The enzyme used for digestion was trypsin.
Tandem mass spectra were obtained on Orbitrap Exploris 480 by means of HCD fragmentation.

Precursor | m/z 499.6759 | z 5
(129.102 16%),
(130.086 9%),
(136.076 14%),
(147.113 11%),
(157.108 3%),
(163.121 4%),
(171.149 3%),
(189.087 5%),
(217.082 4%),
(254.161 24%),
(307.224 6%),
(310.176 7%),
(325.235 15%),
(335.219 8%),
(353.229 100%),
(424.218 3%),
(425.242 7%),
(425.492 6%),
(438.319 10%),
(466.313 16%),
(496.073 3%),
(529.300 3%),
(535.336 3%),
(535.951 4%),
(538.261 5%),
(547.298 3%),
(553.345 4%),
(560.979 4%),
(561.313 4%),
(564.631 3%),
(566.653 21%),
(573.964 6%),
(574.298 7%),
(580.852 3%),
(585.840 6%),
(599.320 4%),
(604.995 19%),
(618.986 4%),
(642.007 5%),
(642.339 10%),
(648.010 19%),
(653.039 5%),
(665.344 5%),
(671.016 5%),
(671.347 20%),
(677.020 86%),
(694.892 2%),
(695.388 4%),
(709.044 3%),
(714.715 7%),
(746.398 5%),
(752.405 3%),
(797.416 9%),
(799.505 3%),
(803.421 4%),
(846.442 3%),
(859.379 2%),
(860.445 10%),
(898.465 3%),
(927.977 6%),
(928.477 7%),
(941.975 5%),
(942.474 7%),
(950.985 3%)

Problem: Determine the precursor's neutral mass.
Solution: Taking the proton mass 1.00728 off the m/z and then multiplying by 5 gives 2493.343 Da.

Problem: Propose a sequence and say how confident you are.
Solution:
  RPVISEDERLELLRLHNNYK	high, 99%

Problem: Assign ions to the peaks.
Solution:
- y1, 147.113
- y2, 310.176
- y3, 424.218
- y4, 538.261
- y8²⁺, 529.300
- y9²⁺, 585.840
- y13³⁺, 566.653
- y14³⁺, 604.995
- y15³⁺, 648.010
- y16³⁺, 677.020
- y17³⁺, 714.715
- b2, 254.161
- b3, 353.229
- b4, 466.313
- b5, 553.345
- b7, 797.416
- b16³⁺, 653.039
- y1-H2O, 129.102
- y1-NH3, 130.086
- b3-H2O, 335.219
- b5-H2O, 535.336
- a3, 325.235
- a4, 438.319
- parent-H2O⁵⁺, 496.073
- internal SE-CO, 189.087
- internal SE, 217.082
- imm Y, 136.076